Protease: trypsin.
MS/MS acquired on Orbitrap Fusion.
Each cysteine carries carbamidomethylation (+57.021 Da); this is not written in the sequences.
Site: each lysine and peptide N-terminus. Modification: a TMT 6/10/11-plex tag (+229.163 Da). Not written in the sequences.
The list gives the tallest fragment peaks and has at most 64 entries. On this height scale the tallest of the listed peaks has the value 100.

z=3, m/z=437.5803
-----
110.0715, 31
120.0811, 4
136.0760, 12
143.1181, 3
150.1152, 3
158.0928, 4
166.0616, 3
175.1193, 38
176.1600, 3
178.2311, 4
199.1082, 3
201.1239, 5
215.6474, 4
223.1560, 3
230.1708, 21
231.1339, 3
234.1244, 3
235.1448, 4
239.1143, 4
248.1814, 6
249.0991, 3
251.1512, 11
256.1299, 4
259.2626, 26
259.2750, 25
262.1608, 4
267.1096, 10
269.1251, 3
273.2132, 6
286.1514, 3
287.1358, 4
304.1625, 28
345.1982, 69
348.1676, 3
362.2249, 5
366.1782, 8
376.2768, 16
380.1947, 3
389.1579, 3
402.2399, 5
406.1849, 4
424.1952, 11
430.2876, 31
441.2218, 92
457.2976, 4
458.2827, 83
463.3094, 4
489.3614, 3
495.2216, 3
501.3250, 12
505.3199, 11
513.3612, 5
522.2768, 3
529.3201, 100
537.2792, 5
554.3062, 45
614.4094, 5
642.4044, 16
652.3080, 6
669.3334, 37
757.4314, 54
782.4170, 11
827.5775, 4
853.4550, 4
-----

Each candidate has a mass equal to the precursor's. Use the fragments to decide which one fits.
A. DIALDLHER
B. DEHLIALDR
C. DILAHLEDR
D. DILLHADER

Answer: A
Matched b and y fragment ions: 12 for A, 2 for B, 6 for C and 5 for D.

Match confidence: confident, 99%
Assigned peaks: 529.3201 is b3 | 441.2218 is y3 | 458.2827 is b2 | 345.1982 is b1 | 757.4314 is b5 | 554.3062 is y4 | 175.1193 is y1 | 669.3334 is y5 | 430.2876 is a2 | 110.0715 is Imm-H | 304.1625 is y2 | 230.1708 is tag ion | 642.4044 is b4 | 501.3250 is a3 | 424.1952 is y3-NH3 | 251.1512 is int LH | 782.4170 is y6 | 267.1096 is int HE | 366.1782 is int DLH | 652.3080 is y5-NH3 | 537.2792 is y4-NH3 | 614.4094 is a4 | 853.4550 is y7 | 239.1143 is int HE-CO | 158.0928 is y1-NH3 | 287.1358 is y2-NH3 | 380.1947 is int LHE | 495.2216 is int DLHE | 286.1514 is y2-H2O | 249.0991 is int HE-H2O | 223.1560 is int LH-CO